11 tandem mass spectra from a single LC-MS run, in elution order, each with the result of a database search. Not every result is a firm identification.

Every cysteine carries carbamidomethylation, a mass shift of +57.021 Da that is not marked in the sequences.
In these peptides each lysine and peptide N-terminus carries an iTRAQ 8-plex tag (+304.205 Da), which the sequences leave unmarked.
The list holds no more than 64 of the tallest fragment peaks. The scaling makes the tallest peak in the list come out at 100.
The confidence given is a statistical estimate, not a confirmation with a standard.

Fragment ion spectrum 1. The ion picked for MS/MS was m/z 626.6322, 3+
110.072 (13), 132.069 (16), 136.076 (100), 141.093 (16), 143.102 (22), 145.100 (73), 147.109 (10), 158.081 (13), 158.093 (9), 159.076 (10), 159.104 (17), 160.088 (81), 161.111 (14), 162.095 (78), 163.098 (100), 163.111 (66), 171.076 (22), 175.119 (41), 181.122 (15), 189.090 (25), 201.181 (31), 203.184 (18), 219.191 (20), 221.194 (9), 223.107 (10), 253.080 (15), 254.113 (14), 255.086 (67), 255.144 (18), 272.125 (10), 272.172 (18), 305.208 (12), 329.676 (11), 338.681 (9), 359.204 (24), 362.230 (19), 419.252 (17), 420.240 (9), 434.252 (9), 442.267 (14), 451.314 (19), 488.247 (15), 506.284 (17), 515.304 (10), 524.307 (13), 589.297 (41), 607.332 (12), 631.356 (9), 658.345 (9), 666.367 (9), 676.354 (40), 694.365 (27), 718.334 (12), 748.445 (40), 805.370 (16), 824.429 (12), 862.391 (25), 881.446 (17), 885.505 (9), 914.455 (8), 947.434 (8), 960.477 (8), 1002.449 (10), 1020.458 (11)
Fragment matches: 175.12 = y_1 +R, 272.17 = y_2 +P, 359.20 = y_3 +S, 488.25 = y_4 +E, 589.30 = y_5 +T, 718.33 = y_6 +E, 805.37 = y_7 +S, 862.39 = y_8 +G, 1020.46 = y_10 +GT, 362.23 = b_1 +G, 419.25 = b_2 +G, 506.28 = b_3 +S, 607.33 = b_4 +T, 694.37 = b_5 +S, 914.46 = b_7 +YG, 158.09 = y_1-NH3, 255.14 = y_2-NH3, 1002.45 = y_10-H2O, 676.35 = b_5-H2O, 136.08 = Y immonium
Matches:
1. GGSTSYGTGSETESPR at M+1, 99%
PTMs: only the fixed ones | Protein's organism: Homo sapiens

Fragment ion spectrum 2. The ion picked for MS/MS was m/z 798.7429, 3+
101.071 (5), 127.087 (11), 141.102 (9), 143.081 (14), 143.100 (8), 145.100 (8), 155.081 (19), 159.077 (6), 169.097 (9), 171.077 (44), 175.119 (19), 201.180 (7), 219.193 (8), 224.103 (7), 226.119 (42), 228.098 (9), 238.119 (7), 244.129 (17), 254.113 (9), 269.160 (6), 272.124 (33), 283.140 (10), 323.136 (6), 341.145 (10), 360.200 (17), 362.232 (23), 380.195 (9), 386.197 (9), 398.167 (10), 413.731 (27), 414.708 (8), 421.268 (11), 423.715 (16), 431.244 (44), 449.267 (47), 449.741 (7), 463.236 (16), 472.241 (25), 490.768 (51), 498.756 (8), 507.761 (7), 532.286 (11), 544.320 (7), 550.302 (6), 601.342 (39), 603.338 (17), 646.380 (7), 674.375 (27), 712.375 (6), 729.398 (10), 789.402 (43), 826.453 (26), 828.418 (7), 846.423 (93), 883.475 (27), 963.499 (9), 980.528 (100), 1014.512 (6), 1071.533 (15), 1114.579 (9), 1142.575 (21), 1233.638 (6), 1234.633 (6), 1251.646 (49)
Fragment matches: 175.12 = y_1 +R, 883.48 = y_7, 980.53 = b_6, 963.50 = b_6-NH3
Matches:
1. EVGNLYDMFHTRNSLHR at M+1, 30%

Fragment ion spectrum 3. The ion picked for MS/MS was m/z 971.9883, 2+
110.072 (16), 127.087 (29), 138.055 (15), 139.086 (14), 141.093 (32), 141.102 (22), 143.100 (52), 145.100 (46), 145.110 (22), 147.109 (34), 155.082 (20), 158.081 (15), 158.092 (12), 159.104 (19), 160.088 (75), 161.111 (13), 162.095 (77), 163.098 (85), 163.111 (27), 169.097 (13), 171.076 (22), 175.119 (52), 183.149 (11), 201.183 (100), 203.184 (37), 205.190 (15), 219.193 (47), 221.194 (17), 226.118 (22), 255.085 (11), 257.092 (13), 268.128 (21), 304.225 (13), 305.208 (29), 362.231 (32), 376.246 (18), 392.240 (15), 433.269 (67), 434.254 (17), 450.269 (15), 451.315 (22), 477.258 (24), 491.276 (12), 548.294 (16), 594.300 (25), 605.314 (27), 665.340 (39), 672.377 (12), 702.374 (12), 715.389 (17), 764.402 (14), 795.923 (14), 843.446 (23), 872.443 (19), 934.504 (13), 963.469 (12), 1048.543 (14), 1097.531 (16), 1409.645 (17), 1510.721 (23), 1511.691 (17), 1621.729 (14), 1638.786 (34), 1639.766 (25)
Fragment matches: 175.12 = y_1 +R, 594.30 = y_5, 665.34 = y_6 +A, 764.40 = y_7 +V, 934.50 = y_9 +GL, 1048.54 = y_10 +N, 1409.65 = y_13 +CSN, 1510.72 = y_14 +T, 433.27 = b_1 +Q, 158.09 = y_1-NH3, 963.47 = prec-NH3(2+)
Matches:
1. QTCSNNGLVAGFQSR, 99%
PTMs: only the fixed ones | Protein's organism: Homo sapiens

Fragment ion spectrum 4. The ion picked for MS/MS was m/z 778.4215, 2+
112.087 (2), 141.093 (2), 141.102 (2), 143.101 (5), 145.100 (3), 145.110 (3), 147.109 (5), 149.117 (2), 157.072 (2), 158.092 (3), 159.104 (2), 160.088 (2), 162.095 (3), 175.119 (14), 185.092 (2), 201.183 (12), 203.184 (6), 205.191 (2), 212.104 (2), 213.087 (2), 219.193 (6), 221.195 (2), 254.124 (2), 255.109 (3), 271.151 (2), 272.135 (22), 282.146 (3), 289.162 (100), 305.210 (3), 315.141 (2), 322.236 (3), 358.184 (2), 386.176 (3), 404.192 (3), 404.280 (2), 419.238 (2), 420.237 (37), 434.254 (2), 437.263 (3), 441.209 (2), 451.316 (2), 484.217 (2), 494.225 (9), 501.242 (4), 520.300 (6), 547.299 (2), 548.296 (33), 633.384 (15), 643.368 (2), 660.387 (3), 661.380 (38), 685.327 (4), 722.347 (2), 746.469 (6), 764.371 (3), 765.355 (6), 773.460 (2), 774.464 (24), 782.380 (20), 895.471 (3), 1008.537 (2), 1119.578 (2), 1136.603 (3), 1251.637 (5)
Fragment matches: 175.12 = y_1 +R, 289.16 = y_2 +N, 404.19 = y_3 +N(deam), 501.24 = y_4 +P, 685.33 = y_6 +PS, 782.38 = y_7 +P, 895.47 = y_8 +L, 1008.54 = y_9 +L, 1136.60 = y_10 +Q, 420.24 = b_1 +D, 548.30 = b_2 +Q, 661.38 = b_3 +L, 774.46 = b_4 +L, 158.09 = y_1-NH3, 271.15 = y_2-H2O, 272.14 = y_2-NH3, 386.18 = y_3-H2O, 484.22 = y_4-NH3, 764.37 = y_7-H2O, 765.36 = y_7-NH3, 1119.58 = y_10-NH3, 643.37 = b_3-H2O, 520.30 = a_2, 633.38 = a_3, 746.47 = a_4, 185.09 = internal PS, 213.09 = internal PN(deam), 282.15 = internal PPS, 494.23 = internal PPSPN(deam), 112.09 = R-NH3 immonium
Matches:
1. DQLLPPSPN(deam)NR, 99%
PTMs: deamidation on N9 | Protein's organism: Homo sapiens

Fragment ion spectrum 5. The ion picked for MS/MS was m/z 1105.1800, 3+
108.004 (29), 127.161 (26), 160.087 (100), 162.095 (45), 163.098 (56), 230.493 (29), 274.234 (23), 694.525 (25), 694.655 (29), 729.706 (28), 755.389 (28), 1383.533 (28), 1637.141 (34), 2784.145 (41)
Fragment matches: 160.09 = y_3(2+) +GSR, 2784.15 = b_20
Matches:
1. LEYGGQTWHEHCFLCSGCEQPLGSR at M+1, 30%

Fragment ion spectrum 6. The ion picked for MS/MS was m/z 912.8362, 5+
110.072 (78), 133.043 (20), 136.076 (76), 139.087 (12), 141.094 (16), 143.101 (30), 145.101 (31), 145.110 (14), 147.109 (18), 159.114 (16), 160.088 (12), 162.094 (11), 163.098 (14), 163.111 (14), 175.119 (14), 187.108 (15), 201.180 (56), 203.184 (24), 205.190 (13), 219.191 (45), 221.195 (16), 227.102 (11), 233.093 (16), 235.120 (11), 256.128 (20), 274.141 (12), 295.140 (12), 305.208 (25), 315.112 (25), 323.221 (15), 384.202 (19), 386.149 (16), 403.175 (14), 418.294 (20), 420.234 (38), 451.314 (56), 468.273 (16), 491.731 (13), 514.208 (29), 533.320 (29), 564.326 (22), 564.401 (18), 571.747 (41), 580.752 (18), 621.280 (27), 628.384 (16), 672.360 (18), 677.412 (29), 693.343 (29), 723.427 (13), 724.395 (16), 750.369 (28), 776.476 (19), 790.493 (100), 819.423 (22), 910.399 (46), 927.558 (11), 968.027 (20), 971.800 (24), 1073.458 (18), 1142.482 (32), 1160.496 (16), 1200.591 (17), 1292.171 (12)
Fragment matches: 451.31 = y_1 +K, 564.40 = y_2 +L, 790.49 = y_4 +PE, 927.56 = y_5 +H, 1200.59 = y_18(2+), 971.80 = y_23(3+), 420.23 = b_1 +D, 533.32 = b_2 +L, 693.34 = b_3 +C, 750.37 = b_4 +G, 910.40 = b_5 +C, 1073.46 = b_6 +Y, 1160.50 = b_7 +S, 1142.48 = b_7-H2O, 315.11 = internal PGC, 386.15 = internal PGCA, 514.21 = internal PGCAQ, 110.07 = H immonium, 133.04 = C(cam) immonium, 136.08 = Y immonium, 305.21 = intact tag
Matches:
1. DLCGCYSVSSVLPGCAQPWNHGETFTCTAAHPELK at M+2, 85%
PTMs: only the fixed ones

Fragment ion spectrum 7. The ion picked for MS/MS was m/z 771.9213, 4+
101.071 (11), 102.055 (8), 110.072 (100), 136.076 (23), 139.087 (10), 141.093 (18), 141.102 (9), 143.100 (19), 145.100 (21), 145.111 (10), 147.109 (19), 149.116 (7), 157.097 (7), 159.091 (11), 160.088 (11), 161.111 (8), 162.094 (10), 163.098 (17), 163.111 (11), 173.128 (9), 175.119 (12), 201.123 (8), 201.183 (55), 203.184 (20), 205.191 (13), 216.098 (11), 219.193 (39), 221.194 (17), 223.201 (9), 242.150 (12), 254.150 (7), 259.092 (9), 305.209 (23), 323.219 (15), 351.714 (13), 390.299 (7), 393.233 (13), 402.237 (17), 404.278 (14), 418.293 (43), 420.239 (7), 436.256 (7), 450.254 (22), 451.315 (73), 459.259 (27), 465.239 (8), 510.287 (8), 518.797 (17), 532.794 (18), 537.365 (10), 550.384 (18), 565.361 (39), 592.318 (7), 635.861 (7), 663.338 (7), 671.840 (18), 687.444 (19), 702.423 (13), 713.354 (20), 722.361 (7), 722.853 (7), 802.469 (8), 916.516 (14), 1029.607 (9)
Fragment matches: 451.32 = y_1 +K, 550.38 = y_2 +V, 687.44 = y_3 +H, 802.47 = y_4 +D, 916.52 = y_5 +N, 1029.61 = y_6 +I, 418.29 = b_1 +L, 565.36 = b_2 +F, 702.42 = b_3 +H, 351.71 = b_3(2+), 402.24 = b_4(2+) +T, 459.26 = b_5(2+) +N, 532.79 = b_6(2+) +F, 671.84 = b_8(2+) +YD, 722.36 = b_9(2+) +T, 393.23 = b_4-H2O(2+), 450.25 = b_5-H2O(2+), 713.35 = b_9-H2O(2+), 390.30 = a_1, 537.37 = a_2, 157.10 = internal VG, 173.13 = internal TV-CO, 201.12 = internal TV, 216.10 = internal TN, 242.15 = internal IQ, 101.07 = Q immonium, 110.07 = H immonium, 136.08 = Y immonium, 305.21 = intact tag
Matches:
1. LFHTNFYDTVGTIQLINDHVK at M+1, 95%
PTMs: only the fixed ones | Protein's organism: Homo sapiens

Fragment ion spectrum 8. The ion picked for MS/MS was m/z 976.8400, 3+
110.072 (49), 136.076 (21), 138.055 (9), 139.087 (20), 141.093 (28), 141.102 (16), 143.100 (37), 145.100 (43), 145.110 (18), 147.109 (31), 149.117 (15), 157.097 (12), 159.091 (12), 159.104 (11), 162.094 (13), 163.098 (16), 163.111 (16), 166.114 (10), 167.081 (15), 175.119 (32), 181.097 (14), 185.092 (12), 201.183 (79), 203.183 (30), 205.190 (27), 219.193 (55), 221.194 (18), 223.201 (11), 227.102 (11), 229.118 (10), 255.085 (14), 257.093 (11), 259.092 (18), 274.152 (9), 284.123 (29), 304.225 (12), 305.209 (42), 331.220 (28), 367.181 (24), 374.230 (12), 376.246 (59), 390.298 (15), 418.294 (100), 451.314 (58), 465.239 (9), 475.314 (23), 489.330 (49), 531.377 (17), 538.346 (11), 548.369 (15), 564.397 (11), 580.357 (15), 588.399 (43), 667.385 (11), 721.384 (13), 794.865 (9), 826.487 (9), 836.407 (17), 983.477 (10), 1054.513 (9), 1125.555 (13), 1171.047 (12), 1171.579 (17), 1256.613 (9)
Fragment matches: 175.12 = y_1 +R, 331.22 = y_2 +R, 166.11 = y_2(2+), 274.15 = y_4(2+) +TD, 367.18 = y_6(2+) +AD, 1171.05 = y_21(2+), 418.29 = b_1 +I, 489.33 = b_2 +A, 588.40 = b_3 +V, 390.30 = a_1, 136.08 = Y immonium, 305.21 = intact tag
Matches:
1. IAVPSSYSPTVALDYVLDADTDRR, 70%

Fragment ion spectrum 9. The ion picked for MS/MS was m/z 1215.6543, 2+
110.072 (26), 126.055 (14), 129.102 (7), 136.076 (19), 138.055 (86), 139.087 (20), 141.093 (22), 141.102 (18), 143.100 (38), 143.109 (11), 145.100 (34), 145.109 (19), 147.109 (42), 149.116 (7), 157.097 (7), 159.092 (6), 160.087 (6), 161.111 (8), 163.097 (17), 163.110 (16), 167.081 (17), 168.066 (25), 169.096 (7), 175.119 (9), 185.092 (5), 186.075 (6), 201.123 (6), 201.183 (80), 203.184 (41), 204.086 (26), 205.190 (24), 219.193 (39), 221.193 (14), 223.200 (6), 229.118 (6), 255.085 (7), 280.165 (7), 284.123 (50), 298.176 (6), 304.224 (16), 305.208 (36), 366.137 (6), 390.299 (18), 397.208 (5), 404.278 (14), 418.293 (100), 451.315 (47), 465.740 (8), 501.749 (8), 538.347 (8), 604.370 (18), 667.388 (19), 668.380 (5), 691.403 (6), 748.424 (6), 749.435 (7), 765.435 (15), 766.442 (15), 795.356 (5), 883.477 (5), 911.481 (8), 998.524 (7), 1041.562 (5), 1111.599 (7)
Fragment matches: 451.32 = y_1 +K, 765.44 = y_4 +GQE, 418.29 = b_1 +L, 604.37 = b_2 +W, 691.40 = b_3 +S, 748.42 = b_4 +G, 911.48 = b_5 +Y, 998.52 = b_6 +S, 1111.60 = b_7 +L, 390.30 = a_1, 136.08 = Y immonium, 159.09 = W immonium, 305.21 = intact tag, 766.44 = y_4 iso1
Matches:
1. LWSGYSLLYFEGQEK at M+2, 99%
PTMs: only the fixed ones | Protein's organism: Homo sapiens

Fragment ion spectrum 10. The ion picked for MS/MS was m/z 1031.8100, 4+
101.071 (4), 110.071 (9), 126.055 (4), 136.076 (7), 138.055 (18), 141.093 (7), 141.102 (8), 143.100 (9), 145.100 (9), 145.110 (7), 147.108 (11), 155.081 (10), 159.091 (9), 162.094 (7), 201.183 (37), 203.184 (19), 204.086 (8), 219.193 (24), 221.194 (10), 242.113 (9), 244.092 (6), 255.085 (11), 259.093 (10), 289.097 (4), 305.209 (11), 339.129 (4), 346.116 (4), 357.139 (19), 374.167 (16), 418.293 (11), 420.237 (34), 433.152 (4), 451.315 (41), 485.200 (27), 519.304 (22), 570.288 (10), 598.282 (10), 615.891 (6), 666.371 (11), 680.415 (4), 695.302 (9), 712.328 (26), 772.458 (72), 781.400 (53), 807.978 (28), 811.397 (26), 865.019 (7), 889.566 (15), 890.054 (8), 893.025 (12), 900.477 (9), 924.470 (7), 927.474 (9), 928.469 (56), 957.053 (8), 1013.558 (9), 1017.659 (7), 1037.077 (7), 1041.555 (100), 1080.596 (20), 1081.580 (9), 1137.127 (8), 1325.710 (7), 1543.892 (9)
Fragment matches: 451.32 = y_1 +K, 1017.66 = y_7, 615.89 = y_9(2+) +GR, 680.42 = y_10(2+) +Q(deam), 1543.89 = y_12 +PS, 772.46 = y_12(2+), 807.98 = y_13(2+) +A, 893.03 = y_15(2+) +GL, 957.05 = y_16(2+) +Q, 1037.08 = y_17(2+) +C, 1080.60 = y_18(2+) +S, 1137.13 = y_19(2+) +I, 420.24 = b_1 +D, 519.30 = b_2 +V, 666.37 = b_3 +F, 781.40 = b_4 +D, 928.47 = b_5 +F, 1041.56 = b_6 +I, 900.48 = a_5, 1013.56 = a_6, 155.08 = internal PG, 242.11 = internal PGS, 244.09 = internal DQ, 289.10 = internal CQ, 346.12 = internal CQG, 357.14 = internal PGSD, 485.20 = internal PGSDQ, 598.28 = internal PGSDQL, 101.07 = Q immonium, 305.21 = intact tag
Matches:
1. DVFDFIPGSDQLNVISCQGLAPSQ(deam)GRPGLSLVK, 90%
PTMs: deamidation on Q24 | Protein's organism: Homo sapiens

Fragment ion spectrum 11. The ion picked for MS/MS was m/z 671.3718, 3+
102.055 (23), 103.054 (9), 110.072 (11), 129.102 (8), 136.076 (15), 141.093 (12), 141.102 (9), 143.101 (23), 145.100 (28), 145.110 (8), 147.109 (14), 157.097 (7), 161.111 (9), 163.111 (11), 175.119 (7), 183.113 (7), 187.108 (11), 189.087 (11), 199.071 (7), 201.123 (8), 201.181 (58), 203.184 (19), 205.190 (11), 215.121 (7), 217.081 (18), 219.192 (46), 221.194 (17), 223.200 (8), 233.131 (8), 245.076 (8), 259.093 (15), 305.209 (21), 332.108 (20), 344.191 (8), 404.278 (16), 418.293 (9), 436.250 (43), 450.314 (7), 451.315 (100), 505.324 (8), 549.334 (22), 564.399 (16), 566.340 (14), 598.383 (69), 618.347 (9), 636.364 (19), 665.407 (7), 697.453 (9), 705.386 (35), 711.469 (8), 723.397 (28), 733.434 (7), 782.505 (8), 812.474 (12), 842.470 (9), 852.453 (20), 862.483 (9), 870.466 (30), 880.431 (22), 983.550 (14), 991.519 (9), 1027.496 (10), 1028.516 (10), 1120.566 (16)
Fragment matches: 451.32 = y_1 +K, 598.38 = y_2 +F, 697.45 = y_3 +V, 812.47 = y_4 +D, 436.25 = b_1 +M, 549.33 = b_2 +L, 636.36 = b_3 +S, 723.40 = b_4 +S, 870.47 = b_5 +F, 983.55 = b_6 +L, 618.35 = b_3-H2O, 705.39 = b_4-H2O, 852.45 = b_5-H2O, 842.47 = a_5, 332.11 = internal SED, 102.06 = E immonium, 305.21 = intact tag
Matches:
1. MLSSFLSEDVFK at M+1, 99%
PTMs: only the fixed ones | Protein's organism: Homo sapiens

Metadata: organism=Homo sapiens. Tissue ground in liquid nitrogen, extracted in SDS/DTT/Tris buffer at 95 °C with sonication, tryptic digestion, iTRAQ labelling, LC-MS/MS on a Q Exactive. Sample conditions: material: uterosacral ligament connective tissue. Digestion enzyme: trypsin. The peptides were measured on Q Exactive.